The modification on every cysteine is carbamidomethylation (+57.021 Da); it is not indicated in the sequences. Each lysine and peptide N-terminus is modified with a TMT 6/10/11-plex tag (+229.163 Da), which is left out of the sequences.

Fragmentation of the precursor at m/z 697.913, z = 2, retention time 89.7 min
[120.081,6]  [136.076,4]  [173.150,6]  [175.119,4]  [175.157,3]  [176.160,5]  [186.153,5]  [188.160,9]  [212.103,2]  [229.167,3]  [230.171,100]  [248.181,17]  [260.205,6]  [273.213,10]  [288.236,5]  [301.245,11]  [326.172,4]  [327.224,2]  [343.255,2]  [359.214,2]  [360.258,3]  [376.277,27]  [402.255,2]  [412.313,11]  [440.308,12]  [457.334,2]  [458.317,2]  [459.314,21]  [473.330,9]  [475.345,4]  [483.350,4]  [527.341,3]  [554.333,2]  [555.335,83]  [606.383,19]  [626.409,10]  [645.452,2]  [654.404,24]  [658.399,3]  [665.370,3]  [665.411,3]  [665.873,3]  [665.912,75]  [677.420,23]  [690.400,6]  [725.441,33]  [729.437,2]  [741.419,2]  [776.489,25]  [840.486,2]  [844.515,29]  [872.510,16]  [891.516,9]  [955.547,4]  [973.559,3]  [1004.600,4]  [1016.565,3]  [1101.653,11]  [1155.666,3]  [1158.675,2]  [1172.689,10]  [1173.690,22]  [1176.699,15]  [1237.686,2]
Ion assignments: y1 +K (376.277); y4 +AFM(ox) (741.419); y5 +V (840.486); b1 +P (327.224); b2 +L (440.308); b3 +D (555.335); b4 +V (654.404); b5 +A (725.441); b6 +F (872.510); y2-CH4SO (459.314); y3-CH4SO (606.383); y4-CH4SO (677.420); y5-CH4SO (776.489); y6-CH4SO (891.516); y7-CH4SO (1004.600); b7-CH4SO (955.547); a2 (412.313); a3 (527.341); a4 (626.409); a6 (844.515); precursor-CH4SO(2+) (665.912); immonium F (120.081); cleaved tag (230.171)
Peptide call: PLDVAFM(ox)K
Confidence: 0.99
Mods: oxidation on M7
Matched intensity: 71%
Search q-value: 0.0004
Precursor neutral mass: 1393.811 Da

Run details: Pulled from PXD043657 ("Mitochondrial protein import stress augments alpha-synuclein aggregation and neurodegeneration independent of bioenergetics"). The material is from Mus musculus. Recorded for this sample: material: spinal cord, Triton X-100 insoluble fraction; extract: 0.5% Triton X-100 insoluble fraction. Cleavage enzyme: trypsin. Recorded on Orbitrap Fusion Lumos.